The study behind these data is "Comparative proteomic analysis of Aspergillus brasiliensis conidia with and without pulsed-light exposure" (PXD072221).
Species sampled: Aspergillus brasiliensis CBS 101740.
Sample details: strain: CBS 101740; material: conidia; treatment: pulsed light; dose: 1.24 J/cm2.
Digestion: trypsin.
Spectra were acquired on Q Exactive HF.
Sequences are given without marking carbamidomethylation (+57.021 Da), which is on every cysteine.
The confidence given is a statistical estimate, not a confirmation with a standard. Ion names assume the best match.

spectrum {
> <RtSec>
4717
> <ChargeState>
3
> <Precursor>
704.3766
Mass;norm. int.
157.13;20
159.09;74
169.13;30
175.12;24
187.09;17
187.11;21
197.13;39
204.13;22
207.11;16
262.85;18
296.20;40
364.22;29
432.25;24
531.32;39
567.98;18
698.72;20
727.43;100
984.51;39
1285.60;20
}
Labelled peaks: 204.13 is y2 +GK, 432.25 is y4 +ID, 531.32 is y5 +V, 727.43 is y7 +PV, 364.22 is y7^2, 984.51 is b8, 187.11 is y2-17, 169.13 is b3-18^2, 197.13 is VP internal, 296.20 is VPV internal, 159.09 is immonium W
Proposed sequence: KLIEDQWAWDVPVVIDGK
Confidence: 90%
PTMs: none; Molecular formula: C99H151N23O28; Monoisotopic mass: 2110.1099 Da; Cleavages seen: 5 of 17; Source protein: Elongation factor 1-gamma (ASPBRDRAFT_132450, A0A1L9UBW1); Protein positions: 381-398; Organism: Aspergillus brasiliensis; Neutral mass: 2110.108 Da